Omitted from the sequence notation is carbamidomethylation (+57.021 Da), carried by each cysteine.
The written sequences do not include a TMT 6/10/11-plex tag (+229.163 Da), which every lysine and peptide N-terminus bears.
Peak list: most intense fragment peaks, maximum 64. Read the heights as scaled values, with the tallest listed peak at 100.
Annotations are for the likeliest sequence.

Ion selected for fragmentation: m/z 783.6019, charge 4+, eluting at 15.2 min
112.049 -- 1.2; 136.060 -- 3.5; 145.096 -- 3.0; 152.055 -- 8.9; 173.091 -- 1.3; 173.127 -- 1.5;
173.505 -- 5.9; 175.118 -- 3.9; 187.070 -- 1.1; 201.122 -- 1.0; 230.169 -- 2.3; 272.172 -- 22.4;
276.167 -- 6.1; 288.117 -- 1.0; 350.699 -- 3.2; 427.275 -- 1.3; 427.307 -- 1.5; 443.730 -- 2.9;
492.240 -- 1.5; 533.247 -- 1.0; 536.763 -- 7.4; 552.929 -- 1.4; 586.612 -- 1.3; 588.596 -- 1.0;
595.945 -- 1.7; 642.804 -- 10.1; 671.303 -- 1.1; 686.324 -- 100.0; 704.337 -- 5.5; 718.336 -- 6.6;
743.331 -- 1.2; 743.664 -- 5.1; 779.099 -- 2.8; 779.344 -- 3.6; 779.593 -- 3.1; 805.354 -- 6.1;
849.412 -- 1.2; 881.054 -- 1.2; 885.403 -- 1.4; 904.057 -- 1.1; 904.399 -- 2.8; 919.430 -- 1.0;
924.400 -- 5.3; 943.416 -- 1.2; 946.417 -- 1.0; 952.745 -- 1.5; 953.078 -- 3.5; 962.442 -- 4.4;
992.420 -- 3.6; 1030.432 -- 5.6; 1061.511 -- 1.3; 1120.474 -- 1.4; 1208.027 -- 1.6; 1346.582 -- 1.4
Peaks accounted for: 175.118 y1 +R | 276.167 y2 +T | 492.240 y4 +SE | 718.336 y6 +PE | 904.399 y8 +GE | 1120.474 y10 +SE | 1346.582 y12 +PE | 924.400 y16++ | 1030.432 y18++ +PD | 350.699 b5++ | 443.730 b7++ +GE | 536.763 b9++ +GE | 642.804 b11++ +PD | 686.324 b12++ +S | 552.929 b14+++ +ER | 595.945 b15+++ +E | 671.303 b17+++ +PE | 743.331 b19+++ +SE | 805.354 b21+++ +GE | 952.745 b25+++ | 779.099 p-H2O++++ | 779.344 p-NH3++++ | 187.070 int EG | 230.169 tag ion | 779.593 p-NH3++++ 13C | 953.078 b25+++ 13C
Proposed peptide: GGRAEGEGEPDSEREPESEGEPESETR (almost certain)
Modified residues: only the fixed ones; Elemental formula: C121[13C]4H196N37[15N]O56; Theoretical neutral mass: 3130.3762 Da; Precursor error: +0.7 ppm; Explained intensity: 69%; Bond coverage: 13 of 26; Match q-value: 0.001; Protein: Transcription elongation factor A protein-like 2 (TCEAL2, Q9H3H9); Protein's organism: Homo sapiens; Observed mass: 3130.378 Da; Stretches of unproven order: G1-E5, G6-E7, G8-E9, P10-D11, E13-R14, P16-E17, S18-E19, G20-E21, P22-E23, S24-E25

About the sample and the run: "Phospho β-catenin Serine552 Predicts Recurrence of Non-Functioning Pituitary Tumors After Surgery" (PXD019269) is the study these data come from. Sample from Homo sapiens. Experimental condition: material: pituitary tumour tissue; clinical group: non-functioning pituitary tumour; extract: TiO2 phosphopeptide enrichment; tmt channels: non-invasive/non-recurrent (126), invasive (127, 129), recurrent (130); fraction: bRPLC fraction 6. Protease used: trypsin. Fragmentation by HCD; spectra measured on LTQ Orbitrap.